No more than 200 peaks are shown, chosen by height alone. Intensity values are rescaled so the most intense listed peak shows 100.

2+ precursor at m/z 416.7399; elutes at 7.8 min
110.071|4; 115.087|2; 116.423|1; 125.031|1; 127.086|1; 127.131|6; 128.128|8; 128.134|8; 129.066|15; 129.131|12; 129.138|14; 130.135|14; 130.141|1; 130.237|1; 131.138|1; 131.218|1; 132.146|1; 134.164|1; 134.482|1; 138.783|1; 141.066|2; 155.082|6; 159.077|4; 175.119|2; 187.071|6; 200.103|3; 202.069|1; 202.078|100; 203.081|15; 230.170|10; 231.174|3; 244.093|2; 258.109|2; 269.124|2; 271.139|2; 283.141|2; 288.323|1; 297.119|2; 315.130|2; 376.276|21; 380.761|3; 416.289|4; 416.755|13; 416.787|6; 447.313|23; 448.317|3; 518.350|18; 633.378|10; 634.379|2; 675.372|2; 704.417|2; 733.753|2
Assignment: GAADAAK[+229.1629] (0.99)
Formula: C32[13C]4H62N9[15N]O12
Error: -0.1 ppm
Bonds covered: 5 of 6
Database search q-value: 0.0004
Peaks accounted for:
* 447.313 = y2
* 376.276 = y1
* 518.350 = y3
* 130.135 = tag reporter
* 129.138 = tag reporter
* 129.131 = tag reporter
* 633.378 = y4
* 230.170 = whole tag
* 128.134 = tag reporter
* 128.128 = tag reporter
* 127.131 = tag reporter
* 231.174 = whole tag 13C
* 200.103 = b3
* 448.317 = y2 13C
* 634.379 = y4 13C
* 297.119 = b4-H2O
* 258.109 = int. AAD
* 315.130 = b4
* 704.417 = y5
* 130.141 = tag reporter
* 131.138 = tag reporter

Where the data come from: Species: Chryseobacterium sp. P567. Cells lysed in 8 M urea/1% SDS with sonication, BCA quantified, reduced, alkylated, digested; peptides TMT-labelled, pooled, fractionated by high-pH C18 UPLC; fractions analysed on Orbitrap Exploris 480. Conditions of this sample: strain: WX1; material: cells; time: 24 h; medium: doxycycline degradation medium. Enzyme used for proteolysis: trypsin. Recorded with HCD fragmentation (instrument: Orbitrap Exploris 480).